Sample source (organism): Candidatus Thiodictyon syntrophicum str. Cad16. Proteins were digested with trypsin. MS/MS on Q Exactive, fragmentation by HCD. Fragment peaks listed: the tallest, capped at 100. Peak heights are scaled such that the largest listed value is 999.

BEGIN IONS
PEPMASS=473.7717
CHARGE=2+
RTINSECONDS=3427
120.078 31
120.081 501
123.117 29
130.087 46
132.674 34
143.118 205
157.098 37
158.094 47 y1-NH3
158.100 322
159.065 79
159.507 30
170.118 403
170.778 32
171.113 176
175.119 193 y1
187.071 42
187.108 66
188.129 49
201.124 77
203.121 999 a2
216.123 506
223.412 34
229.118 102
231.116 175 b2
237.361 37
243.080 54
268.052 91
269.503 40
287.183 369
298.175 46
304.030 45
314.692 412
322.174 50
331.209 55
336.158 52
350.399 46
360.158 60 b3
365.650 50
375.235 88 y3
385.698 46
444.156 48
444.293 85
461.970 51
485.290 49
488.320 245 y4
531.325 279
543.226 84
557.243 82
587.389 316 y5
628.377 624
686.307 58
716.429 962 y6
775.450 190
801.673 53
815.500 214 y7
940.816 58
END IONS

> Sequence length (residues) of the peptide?
8 residues long.

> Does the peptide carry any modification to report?
No, there is none to report.

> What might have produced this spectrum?
* MVEVLSLR - near certain